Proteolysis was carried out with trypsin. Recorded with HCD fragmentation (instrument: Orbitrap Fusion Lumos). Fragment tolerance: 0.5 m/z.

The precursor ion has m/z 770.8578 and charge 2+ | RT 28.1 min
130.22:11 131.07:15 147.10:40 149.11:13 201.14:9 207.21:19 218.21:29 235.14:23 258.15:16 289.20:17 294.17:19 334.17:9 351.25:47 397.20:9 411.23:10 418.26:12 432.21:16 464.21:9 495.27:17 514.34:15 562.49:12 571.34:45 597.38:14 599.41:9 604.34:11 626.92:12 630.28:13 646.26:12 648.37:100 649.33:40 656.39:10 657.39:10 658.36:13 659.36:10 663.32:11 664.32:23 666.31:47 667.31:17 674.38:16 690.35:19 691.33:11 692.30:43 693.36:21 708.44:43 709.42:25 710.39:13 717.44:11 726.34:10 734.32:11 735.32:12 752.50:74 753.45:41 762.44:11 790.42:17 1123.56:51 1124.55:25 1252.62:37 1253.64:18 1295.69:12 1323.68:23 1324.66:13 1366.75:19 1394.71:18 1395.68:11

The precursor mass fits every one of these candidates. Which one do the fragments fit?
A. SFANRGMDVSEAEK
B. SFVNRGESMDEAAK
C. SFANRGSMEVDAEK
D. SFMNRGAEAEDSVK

B = SFVNRGESMDEAAK.

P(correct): 0.99
Interpreted peaks:
130.22  y1-NH3
147.10  y1
201.14  y2-NH3
207.21  a2
218.21  y2
235.14  b2
289.20  y3
334.17  b3
418.26  y4
562.49  b10++
604.34  b5
626.92  b11++
664.32  y6
734.32  y7-NH3
790.42  b7
1123.56  b10
1124.55  b10 13C
1252.62  b11
1253.64  b11 13C
1323.68  b12
1324.66  b12 13C
1394.71  b13
1395.68  b13 13C